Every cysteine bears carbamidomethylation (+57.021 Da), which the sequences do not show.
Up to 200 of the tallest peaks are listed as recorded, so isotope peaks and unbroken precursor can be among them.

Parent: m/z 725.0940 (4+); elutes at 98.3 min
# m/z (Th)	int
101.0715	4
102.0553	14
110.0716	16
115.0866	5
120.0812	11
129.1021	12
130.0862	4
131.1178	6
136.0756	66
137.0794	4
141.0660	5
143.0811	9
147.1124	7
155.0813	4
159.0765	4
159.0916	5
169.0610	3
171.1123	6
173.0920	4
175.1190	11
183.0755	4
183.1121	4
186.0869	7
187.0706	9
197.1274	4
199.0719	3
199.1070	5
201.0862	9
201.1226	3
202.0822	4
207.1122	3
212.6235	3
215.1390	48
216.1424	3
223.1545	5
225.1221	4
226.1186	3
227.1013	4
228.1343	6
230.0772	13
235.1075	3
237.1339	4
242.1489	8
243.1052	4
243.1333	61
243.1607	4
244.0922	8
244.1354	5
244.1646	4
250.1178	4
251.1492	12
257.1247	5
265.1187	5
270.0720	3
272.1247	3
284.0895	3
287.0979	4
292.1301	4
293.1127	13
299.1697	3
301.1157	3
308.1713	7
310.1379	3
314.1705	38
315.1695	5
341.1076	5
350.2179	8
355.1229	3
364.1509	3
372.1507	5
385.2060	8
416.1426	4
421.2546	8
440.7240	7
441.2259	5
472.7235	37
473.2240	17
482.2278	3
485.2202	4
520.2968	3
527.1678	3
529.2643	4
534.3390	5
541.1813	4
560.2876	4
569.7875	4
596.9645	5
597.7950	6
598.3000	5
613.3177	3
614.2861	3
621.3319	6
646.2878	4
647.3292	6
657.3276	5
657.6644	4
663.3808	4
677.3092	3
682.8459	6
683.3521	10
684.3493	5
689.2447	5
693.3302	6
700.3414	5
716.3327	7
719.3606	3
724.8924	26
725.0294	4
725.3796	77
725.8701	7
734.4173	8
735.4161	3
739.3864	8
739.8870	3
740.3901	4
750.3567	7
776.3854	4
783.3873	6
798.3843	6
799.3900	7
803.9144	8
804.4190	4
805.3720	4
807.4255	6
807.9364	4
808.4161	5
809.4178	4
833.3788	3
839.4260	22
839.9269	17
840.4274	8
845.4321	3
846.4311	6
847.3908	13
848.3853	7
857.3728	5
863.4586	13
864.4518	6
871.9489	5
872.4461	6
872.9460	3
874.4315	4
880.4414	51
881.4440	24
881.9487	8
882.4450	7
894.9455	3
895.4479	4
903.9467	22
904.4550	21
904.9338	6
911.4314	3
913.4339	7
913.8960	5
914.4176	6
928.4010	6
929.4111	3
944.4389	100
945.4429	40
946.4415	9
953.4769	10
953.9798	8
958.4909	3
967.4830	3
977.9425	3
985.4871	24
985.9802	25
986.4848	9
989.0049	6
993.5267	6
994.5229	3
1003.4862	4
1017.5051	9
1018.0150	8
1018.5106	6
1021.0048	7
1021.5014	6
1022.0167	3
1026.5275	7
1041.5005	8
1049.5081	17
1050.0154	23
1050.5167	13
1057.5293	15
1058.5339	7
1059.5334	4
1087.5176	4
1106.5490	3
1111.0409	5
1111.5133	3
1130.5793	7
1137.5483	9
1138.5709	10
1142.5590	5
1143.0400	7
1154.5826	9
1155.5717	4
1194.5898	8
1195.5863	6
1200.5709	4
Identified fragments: E immonium 102.0553; H immonium 110.0716; int(AA-CO) 115.0866; Y immonium 136.0756; Y immonium isotope 137.0794; int(AA) 143.0811; int(PG) 155.0813; int(GE-CO) 159.0765; int(GE-H2O) 169.0610; int(AV) 171.1123; int(EA-CO) 173.0920; y1 175.1190; int(EA-H2O) 183.0755; int(AN) 186.0869; int(GE) 187.0706; int(EA) 201.0862; int(ND-CO) 202.0822; int(AY-CO) 207.1122; a2 215.1390; a2 isotope 216.1424; int(HL-CO) 223.1545; b2-H2O 225.1221; int(PGA) 226.1186; int(ND) 230.0772; int(AY) 235.1075; int(VH) 237.1339; b2 243.1333; int(GEG) 244.0922; b2 isotope 244.1354; int(HL) 251.1492; int(AAN) 257.1247; int(YE-CO) 265.1187; int(EAA) 272.1247; int(NDG) 287.0979; int(GAY) 292.1301; int(YE) 293.1127; int(AND) 301.1157; int(AVH) 308.1713; b3 314.1705; int(VHL) 350.2179; int(AYE) 364.1509; int(AAND) 372.1507; b4 385.2060; int(NDGE) 416.1426; int(LAVH) 421.2546; y8-CH4SO++ 440.7240; y8-CH4SO++ isotope 441.2259; y8++ 472.7235; y8++ isotope 473.2240; b5-NH3 482.2278; y3 485.2202; y9++ 529.2643; y10++ 597.7950; y10++ isotope 598.3000; b6 614.2861; y11++ 647.3292; y17+++ 657.3276; y17+++ isotope 657.6644; y12++ 682.8459; y13++ 739.3864; y13++ isotope 739.8870; y13++ 2nd isotope 740.3901; y7-CH4SO 783.3873; y14++ 803.9144; y14++ isotope 804.4190; y15-CH4SO++ 807.4255; y15++ 839.4260; y15++ isotope 839.9269; y15++ 2nd isotope 840.4274; y7 847.3908; b9 857.3728; y16-CH4SO++ 871.9489; y16-CH4SO++ isotope 872.4461; y16-CH4SO++ 2nd isotope 872.9460; y8-CH4SO 880.4414; y8-CH4SO isotope 881.4440; y8-CH4SO 2nd isotope 882.4450; y16-H2O++ 894.9455; y16-H2O++ isotope 895.4479; y16++ 903.9467; y16++ isotope 904.4550; b10 928.4010; b10 isotope 929.4111; y8 944.4389; y8 isotope 945.4429; y8 2nd isotope 946.4415; y17-CH4SO++ 953.4769; y17-CH4SO++ isotope 953.9798; y17++ 985.4871; y17++ isotope 985.9802; y17++ 2nd isotope 986.4848; y18-CH4SO++ 989.0049; y9-CH4SO 993.5267; y9-CH4SO isotope 994.5229; y18++ 1021.0048; y18++ isotope 1021.5014; y19++ 1049.5081; y19++ isotope 1050.0154; y19++ 2nd isotope 1050.5167; y9 1057.5293; y9 isotope 1058.5339; y9 2nd isotope 1059.5334; y10-CH4SO 1130.5793; y21++ 1142.5590; y10 1194.5898; y10 isotope 1195.5863
Call: IEAANDGEGAYEAELAVHLPPGAHYM[+15.9949]R (0.99)
Intensity explained: 67%
Precursor neutral mass: 2896.347 Da

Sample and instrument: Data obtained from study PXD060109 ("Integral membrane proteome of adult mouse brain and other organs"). The biological source of the sample is Mus musculus. The enzyme used for digestion was trypsin.